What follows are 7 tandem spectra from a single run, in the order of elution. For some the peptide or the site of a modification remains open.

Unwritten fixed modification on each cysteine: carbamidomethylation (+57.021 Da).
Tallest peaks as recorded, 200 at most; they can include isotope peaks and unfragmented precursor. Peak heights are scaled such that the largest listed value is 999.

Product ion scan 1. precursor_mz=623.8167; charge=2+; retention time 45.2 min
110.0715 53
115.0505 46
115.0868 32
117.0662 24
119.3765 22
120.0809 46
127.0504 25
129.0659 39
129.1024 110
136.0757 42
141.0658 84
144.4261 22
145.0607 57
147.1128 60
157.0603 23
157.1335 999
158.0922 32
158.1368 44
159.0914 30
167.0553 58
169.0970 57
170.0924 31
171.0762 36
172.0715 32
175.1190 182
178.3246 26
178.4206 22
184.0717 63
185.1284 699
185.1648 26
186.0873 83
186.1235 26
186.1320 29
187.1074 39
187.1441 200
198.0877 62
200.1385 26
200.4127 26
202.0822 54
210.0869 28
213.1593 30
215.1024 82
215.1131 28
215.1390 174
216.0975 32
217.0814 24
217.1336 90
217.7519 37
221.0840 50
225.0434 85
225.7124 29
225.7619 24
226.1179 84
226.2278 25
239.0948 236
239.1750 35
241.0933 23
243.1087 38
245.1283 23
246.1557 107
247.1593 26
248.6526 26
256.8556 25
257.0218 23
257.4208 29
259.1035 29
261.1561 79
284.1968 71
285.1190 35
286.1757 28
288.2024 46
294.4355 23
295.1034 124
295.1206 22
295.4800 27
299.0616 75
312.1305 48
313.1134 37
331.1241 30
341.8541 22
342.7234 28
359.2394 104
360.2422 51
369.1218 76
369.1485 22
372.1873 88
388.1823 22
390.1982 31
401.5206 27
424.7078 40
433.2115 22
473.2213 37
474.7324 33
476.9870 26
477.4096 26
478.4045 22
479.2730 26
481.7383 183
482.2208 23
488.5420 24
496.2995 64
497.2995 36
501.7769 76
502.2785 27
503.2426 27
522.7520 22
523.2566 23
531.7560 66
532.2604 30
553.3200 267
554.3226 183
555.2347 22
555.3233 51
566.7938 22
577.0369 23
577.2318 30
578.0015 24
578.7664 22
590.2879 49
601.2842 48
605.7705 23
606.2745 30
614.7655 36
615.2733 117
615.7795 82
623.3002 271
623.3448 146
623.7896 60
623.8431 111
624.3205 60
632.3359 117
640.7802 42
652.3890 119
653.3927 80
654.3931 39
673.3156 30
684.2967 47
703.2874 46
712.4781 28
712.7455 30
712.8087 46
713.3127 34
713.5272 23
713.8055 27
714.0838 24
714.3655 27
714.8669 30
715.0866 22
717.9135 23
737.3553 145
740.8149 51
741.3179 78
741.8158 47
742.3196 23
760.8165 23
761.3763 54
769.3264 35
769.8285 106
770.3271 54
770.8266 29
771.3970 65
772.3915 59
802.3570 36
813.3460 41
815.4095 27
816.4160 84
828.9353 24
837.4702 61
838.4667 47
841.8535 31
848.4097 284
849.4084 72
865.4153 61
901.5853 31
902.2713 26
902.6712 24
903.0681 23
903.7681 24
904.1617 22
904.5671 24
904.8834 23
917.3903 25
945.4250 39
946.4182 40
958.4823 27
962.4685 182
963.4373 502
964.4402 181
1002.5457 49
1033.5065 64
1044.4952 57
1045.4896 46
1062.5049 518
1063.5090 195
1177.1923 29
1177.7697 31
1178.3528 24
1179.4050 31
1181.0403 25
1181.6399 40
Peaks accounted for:
147.1128: y1
261.1561: y2
390.1982: y3
632.3359: y4
761.3763: y5
848.4097: y6
424.7078: y6^2
963.4373: y7
482.2208: y7^2
1062.5049: y8
531.7560: y8^2
185.1284: b2
284.1968: b3
129.1024: y1-H2O
372.1873: y3-H2O
945.4250: y7-H2O
946.4182: y7-NH3
473.2213: y7-H2O^2
1044.4952: y8-H2O
522.7520: y8-H2O^2
157.1335: a2
185.1648: int. IV-CO
187.1074: int. VD-CO
213.1593: int. IV
215.1024: int. VD
217.0814: int. SE
615.2733: int. EK[GG]EN
158.1368: a2 isotope
523.2566: y8-H2O^2 isotope
532.2604: y8^2 isotope
849.4084: y6 isotope
964.4402: y7 isotope
1045.4896: y8-H2O isotope
1063.5090: y8 isotope
Match: AIVDSEK[GG]ENK, 99%

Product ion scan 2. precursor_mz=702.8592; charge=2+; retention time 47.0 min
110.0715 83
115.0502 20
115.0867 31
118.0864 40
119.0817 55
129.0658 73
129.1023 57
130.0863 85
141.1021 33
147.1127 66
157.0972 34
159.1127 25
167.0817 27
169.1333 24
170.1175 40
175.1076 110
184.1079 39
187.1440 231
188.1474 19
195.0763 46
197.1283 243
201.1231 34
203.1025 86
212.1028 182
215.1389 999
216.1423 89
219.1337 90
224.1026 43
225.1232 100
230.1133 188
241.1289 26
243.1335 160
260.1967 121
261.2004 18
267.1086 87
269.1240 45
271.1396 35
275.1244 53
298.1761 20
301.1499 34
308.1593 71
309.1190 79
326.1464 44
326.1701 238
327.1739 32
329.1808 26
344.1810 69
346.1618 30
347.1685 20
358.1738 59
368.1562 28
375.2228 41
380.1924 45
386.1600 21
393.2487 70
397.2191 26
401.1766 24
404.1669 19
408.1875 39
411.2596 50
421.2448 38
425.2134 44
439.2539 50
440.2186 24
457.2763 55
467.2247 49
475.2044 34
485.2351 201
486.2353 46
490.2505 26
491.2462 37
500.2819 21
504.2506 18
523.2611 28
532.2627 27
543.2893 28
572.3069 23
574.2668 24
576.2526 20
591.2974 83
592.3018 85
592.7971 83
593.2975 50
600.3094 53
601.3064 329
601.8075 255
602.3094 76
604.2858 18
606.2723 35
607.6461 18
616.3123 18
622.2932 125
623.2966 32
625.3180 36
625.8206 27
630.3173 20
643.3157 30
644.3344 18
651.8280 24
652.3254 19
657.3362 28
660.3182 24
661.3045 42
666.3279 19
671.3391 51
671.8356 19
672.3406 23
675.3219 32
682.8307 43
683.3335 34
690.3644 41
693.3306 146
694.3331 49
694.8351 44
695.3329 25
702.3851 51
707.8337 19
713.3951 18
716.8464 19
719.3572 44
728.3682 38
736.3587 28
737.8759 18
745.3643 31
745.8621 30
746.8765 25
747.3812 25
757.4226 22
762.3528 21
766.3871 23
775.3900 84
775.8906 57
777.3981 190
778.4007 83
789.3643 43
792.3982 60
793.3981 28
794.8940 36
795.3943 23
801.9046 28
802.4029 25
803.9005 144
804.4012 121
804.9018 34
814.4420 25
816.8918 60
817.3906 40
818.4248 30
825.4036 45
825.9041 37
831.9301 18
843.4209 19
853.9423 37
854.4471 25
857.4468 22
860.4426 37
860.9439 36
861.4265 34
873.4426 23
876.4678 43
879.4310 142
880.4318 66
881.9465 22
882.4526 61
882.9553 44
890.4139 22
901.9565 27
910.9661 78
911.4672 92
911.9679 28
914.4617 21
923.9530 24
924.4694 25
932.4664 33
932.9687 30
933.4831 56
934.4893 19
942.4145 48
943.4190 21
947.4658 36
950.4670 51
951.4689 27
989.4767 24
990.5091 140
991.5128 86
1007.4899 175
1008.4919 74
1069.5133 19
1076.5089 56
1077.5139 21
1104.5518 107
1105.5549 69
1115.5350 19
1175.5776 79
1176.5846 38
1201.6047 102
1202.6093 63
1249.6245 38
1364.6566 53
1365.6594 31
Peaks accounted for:
147.1127: y1
260.1967: y2
375.2228: y3
490.2505: y4
591.2974: y5
690.3644: y6
777.3981: y7
876.4678: y8
933.4831: y9
990.5091: y10
1104.5518: y11
1201.6047: y12
601.3064: y12^2
651.8280: y13^2
203.1025: b2
914.4617: b10
129.1023: y1-H2O
130.0863: y1-NH3
574.2668: y5-NH3
592.3018: y12-H2O^2
643.3157: y13-NH3^2
175.1076: a2
269.1240: int. PNG
301.1499: int. GGVS
326.1464: int. PNGG
425.2134: int. PNGGV
261.2004: y2 isotope
601.8075: y12^2 isotope
602.3094: y12^2 2nd isotope
652.3254: y13^2 isotope
778.4007: y7 isotope
934.4893: y9 isotope
991.5128: y10 isotope
1105.5549: y11 isotope
1202.6093: y12 isotope
Match: TTPNGGVSVTDDLK as its M+1 isotope, 99%

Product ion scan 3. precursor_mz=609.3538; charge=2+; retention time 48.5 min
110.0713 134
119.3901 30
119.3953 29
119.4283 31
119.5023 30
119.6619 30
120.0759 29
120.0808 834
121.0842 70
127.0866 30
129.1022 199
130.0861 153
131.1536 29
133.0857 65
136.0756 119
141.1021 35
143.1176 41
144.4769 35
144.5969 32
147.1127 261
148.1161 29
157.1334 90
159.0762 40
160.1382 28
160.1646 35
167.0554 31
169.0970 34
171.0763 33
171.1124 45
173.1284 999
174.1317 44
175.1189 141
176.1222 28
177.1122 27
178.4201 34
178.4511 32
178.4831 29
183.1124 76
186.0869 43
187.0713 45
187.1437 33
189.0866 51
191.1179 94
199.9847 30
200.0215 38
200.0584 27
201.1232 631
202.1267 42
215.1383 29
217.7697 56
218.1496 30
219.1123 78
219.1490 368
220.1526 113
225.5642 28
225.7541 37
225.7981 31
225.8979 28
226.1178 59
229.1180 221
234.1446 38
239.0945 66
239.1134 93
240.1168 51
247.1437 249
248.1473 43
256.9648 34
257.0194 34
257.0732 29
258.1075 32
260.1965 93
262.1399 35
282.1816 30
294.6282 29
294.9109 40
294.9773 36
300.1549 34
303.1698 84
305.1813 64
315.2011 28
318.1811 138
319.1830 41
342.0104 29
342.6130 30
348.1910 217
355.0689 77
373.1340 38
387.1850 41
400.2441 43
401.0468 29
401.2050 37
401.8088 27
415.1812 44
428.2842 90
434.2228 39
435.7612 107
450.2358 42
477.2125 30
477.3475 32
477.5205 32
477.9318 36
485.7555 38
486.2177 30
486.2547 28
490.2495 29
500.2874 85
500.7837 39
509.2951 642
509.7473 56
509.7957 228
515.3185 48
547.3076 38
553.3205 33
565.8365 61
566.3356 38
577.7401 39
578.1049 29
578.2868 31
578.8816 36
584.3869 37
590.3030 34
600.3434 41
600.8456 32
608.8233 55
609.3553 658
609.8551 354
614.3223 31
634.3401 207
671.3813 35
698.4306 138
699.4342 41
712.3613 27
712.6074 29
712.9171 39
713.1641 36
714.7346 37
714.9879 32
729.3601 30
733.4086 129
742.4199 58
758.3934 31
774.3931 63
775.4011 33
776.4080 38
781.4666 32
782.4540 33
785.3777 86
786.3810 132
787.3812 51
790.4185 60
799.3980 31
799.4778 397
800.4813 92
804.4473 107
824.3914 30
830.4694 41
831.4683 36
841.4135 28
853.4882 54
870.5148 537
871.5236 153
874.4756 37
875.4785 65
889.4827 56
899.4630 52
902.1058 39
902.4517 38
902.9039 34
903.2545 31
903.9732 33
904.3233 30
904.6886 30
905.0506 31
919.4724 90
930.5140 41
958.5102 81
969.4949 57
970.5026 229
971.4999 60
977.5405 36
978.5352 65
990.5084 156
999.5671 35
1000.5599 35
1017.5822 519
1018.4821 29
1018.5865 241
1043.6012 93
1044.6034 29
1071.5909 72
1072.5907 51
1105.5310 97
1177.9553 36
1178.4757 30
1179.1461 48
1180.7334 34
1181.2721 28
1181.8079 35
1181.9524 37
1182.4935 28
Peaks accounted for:
147.1127: y1
260.1965: y2
428.2842: y4
584.3869: y5
698.4306: y6
799.4778: y7
400.2441: y7^2
870.5148: y8
435.7612: y8^2
1017.5822: y9
509.2951: y9^2
565.8365: y10^2
201.1232: b2
348.1910: b3
790.4185: b7
958.5102: b9
1071.5909: b10
129.1022: y1-H2O
130.0861: y1-NH3
781.4666: y7-H2O
782.4540: y7-NH3
853.4882: y8-NH3
999.5671: y9-H2O
500.2874: y9-H2O^2
183.1124: b2-H2O
173.1284: a2
930.5140: a9
1043.6012: a10
600.3434: prec-H2O^2
609.3553: prec^2
141.1021: int. PA-CO
169.0970: int. PA
191.1179: int. FA-CO
219.1123: int. FA
282.1816: int. PAL
120.0808: Imm-F
121.0842: Imm-F isotope
148.1161: y1 isotope
174.1317: a2 isotope
202.1267: b2 isotope
509.7957: y9^2 isotope
566.3356: y10^2 isotope
600.8456: prec-H2O^2 isotope
609.8551: prec^2 isotope
699.4342: y6 isotope
800.4813: y7 isotope
871.5236: y8 isotope
1018.5865: y9 isotope
1044.6034: a10 isotope
1072.5907: b10 isotope
Match: SLFATNRPALK, 99%

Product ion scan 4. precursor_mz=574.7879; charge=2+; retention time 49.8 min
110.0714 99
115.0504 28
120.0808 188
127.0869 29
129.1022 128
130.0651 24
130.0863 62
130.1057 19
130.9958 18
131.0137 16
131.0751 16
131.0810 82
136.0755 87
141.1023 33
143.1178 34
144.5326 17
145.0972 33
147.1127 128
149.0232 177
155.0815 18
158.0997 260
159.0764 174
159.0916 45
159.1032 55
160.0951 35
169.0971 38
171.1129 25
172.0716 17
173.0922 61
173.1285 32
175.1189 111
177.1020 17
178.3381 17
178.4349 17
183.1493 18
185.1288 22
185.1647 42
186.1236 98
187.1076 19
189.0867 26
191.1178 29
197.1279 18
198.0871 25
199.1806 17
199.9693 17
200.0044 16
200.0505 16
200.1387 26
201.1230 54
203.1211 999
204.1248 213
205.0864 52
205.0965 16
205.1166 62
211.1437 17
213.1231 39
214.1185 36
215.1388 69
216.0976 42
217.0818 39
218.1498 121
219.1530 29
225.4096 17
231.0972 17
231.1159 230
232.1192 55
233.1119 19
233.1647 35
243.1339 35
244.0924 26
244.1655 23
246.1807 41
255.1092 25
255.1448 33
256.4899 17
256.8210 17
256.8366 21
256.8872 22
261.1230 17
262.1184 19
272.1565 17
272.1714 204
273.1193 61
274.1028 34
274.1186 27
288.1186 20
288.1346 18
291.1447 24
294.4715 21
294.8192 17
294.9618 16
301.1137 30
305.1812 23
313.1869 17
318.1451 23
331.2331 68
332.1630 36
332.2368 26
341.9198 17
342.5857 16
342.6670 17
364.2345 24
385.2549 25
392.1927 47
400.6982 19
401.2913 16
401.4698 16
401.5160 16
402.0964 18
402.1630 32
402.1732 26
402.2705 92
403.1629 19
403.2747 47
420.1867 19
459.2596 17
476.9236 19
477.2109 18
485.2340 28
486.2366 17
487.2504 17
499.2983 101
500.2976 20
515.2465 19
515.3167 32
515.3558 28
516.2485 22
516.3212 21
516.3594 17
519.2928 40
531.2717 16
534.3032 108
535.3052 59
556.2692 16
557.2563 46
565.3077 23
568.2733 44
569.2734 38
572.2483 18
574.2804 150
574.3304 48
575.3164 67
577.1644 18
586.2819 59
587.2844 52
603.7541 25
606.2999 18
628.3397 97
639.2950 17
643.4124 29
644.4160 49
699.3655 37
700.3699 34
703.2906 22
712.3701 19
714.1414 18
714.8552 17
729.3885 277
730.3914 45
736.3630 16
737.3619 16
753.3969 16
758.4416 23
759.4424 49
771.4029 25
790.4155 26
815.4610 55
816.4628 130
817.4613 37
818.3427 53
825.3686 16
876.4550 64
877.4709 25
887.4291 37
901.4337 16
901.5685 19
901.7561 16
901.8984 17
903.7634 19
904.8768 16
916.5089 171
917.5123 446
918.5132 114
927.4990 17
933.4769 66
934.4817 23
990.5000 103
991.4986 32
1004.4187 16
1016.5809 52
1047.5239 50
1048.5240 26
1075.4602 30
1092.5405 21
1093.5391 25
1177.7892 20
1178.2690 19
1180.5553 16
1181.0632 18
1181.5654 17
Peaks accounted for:
175.1189: y1
272.1714: y2
385.2549: y3
499.2983: y4
628.3397: y5
729.3885: y6
876.4550: y7
933.4769: y8
990.5000: y9
1047.5239: y10
159.0764: b2
216.0976: b3
273.1193: b4
420.1867: b5
255.1448: y2-NH3
198.0871: b3-H2O
255.1092: b4-H2O
402.1732: b5-H2O
131.0810: a2
392.1927: a5
172.0716: int. GGG
262.1184: int. GGF
120.0808: Imm-F
500.2976: y4 isotope
730.3914: y6 isotope
934.4817: y8 isotope
991.4986: y9 isotope
1048.5240: y10 isotope
Match: TGGGFTENIPR, 99%

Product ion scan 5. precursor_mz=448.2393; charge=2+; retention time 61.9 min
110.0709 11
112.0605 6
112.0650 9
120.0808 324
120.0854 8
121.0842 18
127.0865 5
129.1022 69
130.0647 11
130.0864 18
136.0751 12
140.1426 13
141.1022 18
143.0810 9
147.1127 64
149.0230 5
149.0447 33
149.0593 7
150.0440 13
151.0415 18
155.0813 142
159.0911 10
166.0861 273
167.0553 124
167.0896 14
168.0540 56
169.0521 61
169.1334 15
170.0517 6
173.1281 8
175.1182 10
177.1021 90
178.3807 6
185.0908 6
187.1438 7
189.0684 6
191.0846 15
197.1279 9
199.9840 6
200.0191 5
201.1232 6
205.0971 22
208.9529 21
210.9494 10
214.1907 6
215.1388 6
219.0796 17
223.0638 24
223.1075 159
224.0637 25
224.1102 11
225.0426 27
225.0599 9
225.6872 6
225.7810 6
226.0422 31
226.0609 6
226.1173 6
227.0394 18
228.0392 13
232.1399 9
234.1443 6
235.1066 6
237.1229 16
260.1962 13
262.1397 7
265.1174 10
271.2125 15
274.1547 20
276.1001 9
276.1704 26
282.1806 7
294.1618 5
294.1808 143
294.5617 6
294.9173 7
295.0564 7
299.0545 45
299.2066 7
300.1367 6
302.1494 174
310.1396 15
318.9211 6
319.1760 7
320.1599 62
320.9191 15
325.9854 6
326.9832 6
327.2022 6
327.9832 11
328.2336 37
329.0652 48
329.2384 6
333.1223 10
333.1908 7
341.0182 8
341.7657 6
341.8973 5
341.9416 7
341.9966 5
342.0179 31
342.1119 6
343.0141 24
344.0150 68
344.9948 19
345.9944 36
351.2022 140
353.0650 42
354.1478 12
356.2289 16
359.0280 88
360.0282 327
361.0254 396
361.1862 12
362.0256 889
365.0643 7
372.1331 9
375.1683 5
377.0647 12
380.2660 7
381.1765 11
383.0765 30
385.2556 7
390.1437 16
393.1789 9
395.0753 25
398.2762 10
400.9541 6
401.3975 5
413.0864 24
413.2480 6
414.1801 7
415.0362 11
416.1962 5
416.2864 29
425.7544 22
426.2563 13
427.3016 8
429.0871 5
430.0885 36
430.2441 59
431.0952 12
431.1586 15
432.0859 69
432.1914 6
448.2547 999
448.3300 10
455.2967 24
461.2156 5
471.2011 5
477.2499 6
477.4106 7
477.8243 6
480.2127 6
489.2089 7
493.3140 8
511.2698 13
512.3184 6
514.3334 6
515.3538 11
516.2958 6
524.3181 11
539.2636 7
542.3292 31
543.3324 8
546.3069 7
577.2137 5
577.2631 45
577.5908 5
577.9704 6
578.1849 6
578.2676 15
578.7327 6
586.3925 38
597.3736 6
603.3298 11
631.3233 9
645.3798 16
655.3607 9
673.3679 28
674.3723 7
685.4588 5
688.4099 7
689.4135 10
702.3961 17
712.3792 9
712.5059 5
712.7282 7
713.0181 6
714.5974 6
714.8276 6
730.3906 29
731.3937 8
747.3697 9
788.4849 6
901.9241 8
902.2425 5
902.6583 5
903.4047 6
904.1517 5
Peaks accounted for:
166.0861: y1
223.1075: y2
354.1478: y3
356.2289: b2
455.2967: b3
542.3292: b4
673.3679: b5
730.3906: b6
205.0971: y2-H2O
524.3181: b4-H2O
655.3607: b5-H2O
712.3792: b6-H2O
328.2336: a2
427.3016: a3
514.3334: a4
702.3961: a6
120.0808: Imm-F
121.0842: Imm-F isotope
167.0896: y1 isotope
224.1102: y2 isotope
329.2384: a2 isotope
543.3324: b4 isotope
674.3723: b5 isotope
731.3937: b6 isotope
Match: K[GG]IVSMGF, 55% / none of these, 45%

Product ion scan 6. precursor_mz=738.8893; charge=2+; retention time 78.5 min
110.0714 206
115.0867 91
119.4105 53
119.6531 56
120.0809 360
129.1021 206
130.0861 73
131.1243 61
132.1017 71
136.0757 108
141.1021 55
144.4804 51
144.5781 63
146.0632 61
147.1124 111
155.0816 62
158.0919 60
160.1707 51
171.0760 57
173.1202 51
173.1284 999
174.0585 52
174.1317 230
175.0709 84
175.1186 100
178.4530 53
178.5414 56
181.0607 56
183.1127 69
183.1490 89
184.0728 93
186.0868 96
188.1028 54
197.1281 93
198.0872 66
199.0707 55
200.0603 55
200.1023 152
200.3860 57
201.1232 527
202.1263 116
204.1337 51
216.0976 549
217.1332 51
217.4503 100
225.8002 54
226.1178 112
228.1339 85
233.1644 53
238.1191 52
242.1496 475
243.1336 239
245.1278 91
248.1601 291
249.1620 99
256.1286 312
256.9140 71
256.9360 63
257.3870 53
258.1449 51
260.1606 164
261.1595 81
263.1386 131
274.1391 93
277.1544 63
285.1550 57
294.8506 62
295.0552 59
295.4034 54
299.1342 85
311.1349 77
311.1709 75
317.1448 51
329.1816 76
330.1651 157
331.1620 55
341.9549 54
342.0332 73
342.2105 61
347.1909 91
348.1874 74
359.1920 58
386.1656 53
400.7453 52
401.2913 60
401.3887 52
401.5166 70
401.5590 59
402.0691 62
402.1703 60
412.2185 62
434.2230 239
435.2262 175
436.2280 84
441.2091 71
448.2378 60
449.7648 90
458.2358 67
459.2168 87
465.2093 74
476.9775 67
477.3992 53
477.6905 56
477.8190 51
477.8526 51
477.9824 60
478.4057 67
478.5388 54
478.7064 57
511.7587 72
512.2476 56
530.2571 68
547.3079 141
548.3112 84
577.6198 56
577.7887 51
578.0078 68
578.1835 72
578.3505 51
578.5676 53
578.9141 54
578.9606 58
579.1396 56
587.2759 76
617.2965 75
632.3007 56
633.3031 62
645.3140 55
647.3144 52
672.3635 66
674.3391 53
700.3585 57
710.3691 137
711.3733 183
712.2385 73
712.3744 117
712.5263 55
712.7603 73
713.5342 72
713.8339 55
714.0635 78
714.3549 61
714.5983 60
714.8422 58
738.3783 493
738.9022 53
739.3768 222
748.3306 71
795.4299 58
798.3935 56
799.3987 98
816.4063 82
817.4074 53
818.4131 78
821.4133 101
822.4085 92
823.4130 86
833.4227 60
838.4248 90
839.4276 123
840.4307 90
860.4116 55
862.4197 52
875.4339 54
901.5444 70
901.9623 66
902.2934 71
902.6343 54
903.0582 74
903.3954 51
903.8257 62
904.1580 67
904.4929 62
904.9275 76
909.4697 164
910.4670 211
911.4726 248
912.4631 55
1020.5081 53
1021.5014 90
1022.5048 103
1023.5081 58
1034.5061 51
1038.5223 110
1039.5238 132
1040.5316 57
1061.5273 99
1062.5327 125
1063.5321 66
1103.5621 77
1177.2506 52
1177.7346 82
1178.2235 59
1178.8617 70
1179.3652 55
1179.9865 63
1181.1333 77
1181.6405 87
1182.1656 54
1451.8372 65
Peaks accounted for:
132.1017: y1
260.1606: y2
347.1909: y3
448.2378: y4
175.0709: b2
274.1391: b3
331.1620: b4
459.2168: b5
530.2571: b6
587.2759: b7
700.3585: b8
242.1496: y2-H2O
243.1336: y2-NH3
329.1816: y3-H2O
330.1651: y3-NH3
645.3140: y6-H2O
256.1286: b3-H2O
441.2091: b5-H2O
512.2476: b6-H2O
795.4299: b9-H2O
909.4697: b10-H2O
910.4670: b10-NH3
672.3635: a8
911.4726: b10-NH3 isotope
Match: SSVGQAGLLNTTSQI as its M+1 isotope, 99%

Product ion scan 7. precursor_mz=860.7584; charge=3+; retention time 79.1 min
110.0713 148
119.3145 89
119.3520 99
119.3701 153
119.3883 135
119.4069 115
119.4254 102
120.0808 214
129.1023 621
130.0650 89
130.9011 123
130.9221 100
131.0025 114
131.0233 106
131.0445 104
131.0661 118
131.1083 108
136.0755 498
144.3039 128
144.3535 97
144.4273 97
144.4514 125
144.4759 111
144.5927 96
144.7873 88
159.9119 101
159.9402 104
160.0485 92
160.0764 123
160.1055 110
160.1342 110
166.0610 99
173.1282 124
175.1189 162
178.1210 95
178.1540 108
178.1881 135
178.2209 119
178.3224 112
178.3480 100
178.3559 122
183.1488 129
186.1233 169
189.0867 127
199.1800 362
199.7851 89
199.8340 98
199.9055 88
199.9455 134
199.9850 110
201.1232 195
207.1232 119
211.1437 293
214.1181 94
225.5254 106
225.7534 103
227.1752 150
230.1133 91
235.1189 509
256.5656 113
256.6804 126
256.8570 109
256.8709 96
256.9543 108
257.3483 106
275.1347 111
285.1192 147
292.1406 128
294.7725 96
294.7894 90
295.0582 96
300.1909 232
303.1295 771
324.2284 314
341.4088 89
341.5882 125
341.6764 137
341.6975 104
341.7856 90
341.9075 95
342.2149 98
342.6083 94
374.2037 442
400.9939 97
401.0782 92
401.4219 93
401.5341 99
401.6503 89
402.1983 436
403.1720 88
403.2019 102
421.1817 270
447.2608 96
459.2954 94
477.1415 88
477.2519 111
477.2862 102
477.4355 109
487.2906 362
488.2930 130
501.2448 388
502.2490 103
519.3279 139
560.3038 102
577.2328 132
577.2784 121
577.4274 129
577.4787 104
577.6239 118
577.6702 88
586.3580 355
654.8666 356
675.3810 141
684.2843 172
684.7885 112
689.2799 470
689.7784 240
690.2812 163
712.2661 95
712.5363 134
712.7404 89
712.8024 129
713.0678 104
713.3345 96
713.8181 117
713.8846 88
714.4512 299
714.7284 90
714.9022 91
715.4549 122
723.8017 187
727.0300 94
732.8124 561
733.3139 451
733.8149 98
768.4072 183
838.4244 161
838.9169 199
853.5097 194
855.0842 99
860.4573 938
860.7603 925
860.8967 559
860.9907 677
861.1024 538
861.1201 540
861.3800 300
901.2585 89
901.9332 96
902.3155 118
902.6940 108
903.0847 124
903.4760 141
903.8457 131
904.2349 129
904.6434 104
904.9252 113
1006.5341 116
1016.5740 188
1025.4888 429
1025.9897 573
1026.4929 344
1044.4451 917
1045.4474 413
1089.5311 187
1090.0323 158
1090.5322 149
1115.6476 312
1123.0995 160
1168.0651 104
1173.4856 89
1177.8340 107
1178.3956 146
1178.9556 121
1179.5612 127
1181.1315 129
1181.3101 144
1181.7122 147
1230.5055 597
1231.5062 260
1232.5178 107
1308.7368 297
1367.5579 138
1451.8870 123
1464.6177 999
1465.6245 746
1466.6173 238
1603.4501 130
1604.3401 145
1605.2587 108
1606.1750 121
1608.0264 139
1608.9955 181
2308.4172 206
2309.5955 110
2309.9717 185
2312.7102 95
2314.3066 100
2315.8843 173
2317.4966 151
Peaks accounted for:
175.1189: y1
501.2448: y3
1044.4451: y8
1173.4856: y9
1230.5055: y10
1367.5579: y11
684.2843: y11^2
1464.6177: y12
732.8124: y12^2
1025.4888: y17^2
1089.5311: y18^2
189.0867: b2
303.1295: b3
402.1983: b4
853.5097: b8
1016.5740: b9
1115.6476: b10
675.3810: b12^2
768.4072: b14^2
723.8017: y12-H2O^2
285.1192: b3-H2O
275.1347: a3
374.2037: a4
292.1406: int. PHG
324.2284: int. PLI
342.2149: int. NVK
421.1817: int. PHGE
487.2906: int. PLIY
586.3580: int. PLIYV
110.0713: Imm-H
136.0755: Imm-Y
403.2019: b4 isotope
488.2930: int. PLIY isotope
502.2490: y3 isotope
684.7885: y11^2 isotope
733.3139: y12^2 isotope
733.8149: y12^2 2nd isotope
1025.9897: y17^2 isotope
1026.4929: y17^2 2nd isotope
1045.4474: y8 isotope
1090.0323: y18^2 isotope
1090.5322: y18^2 2nd isotope
1231.5062: y10 isotope
1232.5178: y10 2nd isotope
1465.6245: y12 isotope
1466.6173: y12 2nd isotope
Match: TSNVKPLIYVPHGEPEMADYYR as its M+1 isotope, 99%

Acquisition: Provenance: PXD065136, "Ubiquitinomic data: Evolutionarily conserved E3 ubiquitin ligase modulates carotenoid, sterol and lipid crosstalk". This sample is of Phaffia rhodozyma origin. Conditions of this sample: strain: CBS 6938; material: cells; time: 12 h culture; extract: K-ε-GG ubiquitin remnant peptide enrichment. Protease for the digest: trypsin. Instrument: Q Exactive HF-X, HCD.